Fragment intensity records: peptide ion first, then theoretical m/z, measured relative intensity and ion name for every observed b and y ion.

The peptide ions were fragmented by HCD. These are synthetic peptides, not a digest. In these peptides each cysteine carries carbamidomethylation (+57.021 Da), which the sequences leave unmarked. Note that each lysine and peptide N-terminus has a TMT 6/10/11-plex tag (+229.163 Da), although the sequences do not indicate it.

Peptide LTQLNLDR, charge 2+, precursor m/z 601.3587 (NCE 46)
```text
#1 175.1190 / 100 [y1]
#2 290.1459 / 6 [y2]
#3 343.2543 / 31 [b1]
#4 403.2299 / 6 [y3]
#5 444.3019 / 30 [b2]
#6 517.2729 / 5 [y4]
#7 572.3605 / 49 [b3]
#8 630.3569 / 5 [y5]
#9 685.4446 / 13 [b4]
#10 758.4155 / 4 [y6]
#11 799.4875 / 9 [b5]
#12 859.4632 / 6 [y7]
```

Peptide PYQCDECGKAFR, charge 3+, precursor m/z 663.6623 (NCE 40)
```text
#1 175.1190 / 100 [y1]
#2 322.1874 / 11 [y2]
#3 375.7448 / 5 [y4++]
#4 393.2245 / 14 [y3]
#5 404.2556 / 8 [y5++]
#6 484.2709 / 22 [y6++]
#7 490.2863 / 54 [b2]
#8 548.7922 / 60 [y7++]
#9 618.3448 / 50 [b3]
#10 686.3210 / 11 [y9++]
#11 778.3755 / 11 [b4]
#12 798.8812 / 15 [b9++]
#13 807.5038 / 14 [y5]
#14 831.8819 / 8 [y11++]
#15 834.3997 / 8 [b10++]
#16 893.4025 / 58 [b5]
#17 907.9340 / 17 [b11++]
#18 967.5345 / 19 [y6]
#19 1022.4451 / 17 [b6]
#20 1096.5770 / 19 [y7]
#21 1182.4757 / 4 [b7]
#22 1211.6040 / 14 [y8]
#23 1371.6346 / 17 [y9]
#24 1499.6932 / 8 [y10]
#25 1662.7566 / 7 [y11]
```

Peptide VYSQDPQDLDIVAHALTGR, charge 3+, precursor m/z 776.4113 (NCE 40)
```text
#1 175.1190 / 8 [y1]
#2 232.1404 / 4 [y2]
#3 327.6877 / 7 [y6++]
#4 329.2386 / 23 [b1]
#5 333.1881 / 6 [y3]
#6 363.2063 / 3 [y7++]
#7 412.7405 / 1 [y8++]
#8 446.2722 / 11 [y4]
#9 492.3019 / 24 [b2]
#10 517.3093 / 22 [y5]
#11 579.3340 / 15 [b3]
#12 654.3682 / 20 [y6]
#13 707.3926 / 16 [b4]
#14 725.4053 / 30 [y7]
#15 822.4195 / 100 [b5]
#16 824.4737 / 25 [y8]
#17 919.4723 / 2 [b6]
#18 937.5578 / 13 [y9]
#19 1047.5309 / 3 [b7]
#20 1052.5847 / 15 [y10]
#21 1162.5577 / 7 [b8]
#22 1165.6688 / 6 [y11]
#23 1280.6957 / 6 [y12]
#24 1390.6688 / 5 [b10]
#25 1505.8070 / 1 [y14]
```

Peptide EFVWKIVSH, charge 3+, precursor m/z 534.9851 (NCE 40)
```text
#1 156.0768 / 63 [y1]
#2 243.1088 / 28 [y2]
#3 342.1772 / 3 [y3]
#4 359.2128 / 13 [b1]
#5 506.2812 / 21 [b2]
#6 574.8470 / 100 [b5++]
#7 605.3496 / 21 [b3]
#8 631.3891 / 35 [b6++]
#9 680.9233 / 12 [b7++]
#10 724.4393 / 4 [b8++]
#11 791.4290 / 7 [b4]
#12 812.5192 / 1 [y5]
```

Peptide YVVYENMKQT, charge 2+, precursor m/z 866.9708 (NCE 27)
```text
#1 393.2336 / 42 [b1]
#2 492.3019 / 48 [b2]
#3 591.3704 / 48 [b3]
#4 605.3820 / 15 [y3]
#5 736.4225 / 9 [y4]
#6 743.4124 / 52 [b8++]
#7 754.4337 / 21 [b4]
#8 807.4417 / 100 [b9++]
#9 850.4654 / 33 [y5]
#10 883.4763 / 27 [b5]
#11 979.5080 / 27 [y6]
#12 997.5192 / 15 [b6]
#13 1128.5597 / 9 [b7]
#14 1142.5713 / 64 [y7]
#15 1241.6398 / 58 [y8]
#16 1340.7081 / 42 [y9]
```

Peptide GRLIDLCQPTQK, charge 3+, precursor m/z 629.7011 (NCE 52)
```text
#1 222.1500 / 64 [b2++]
#2 278.6920 / 12 [b3++]
#3 287.1917 / 14 [b1]
#4 335.2341 / 11 [b4++]
#5 376.2757 / 59 [y1]
#6 392.7476 / 100 [b5++]
#7 443.2928 / 22 [b2]
#8 449.2896 / 4 [b6++]
#9 504.3343 / 26 [y2]
#10 556.3768 / 9 [b3]
#11 605.3820 / 23 [y3]
#12 669.4609 / 8 [b4]
#13 702.4348 / 9 [y4]
#14 784.4879 / 35 [b5]
#15 897.5719 / 3 [b6]
#16 1057.6025 / 2 [b7]
```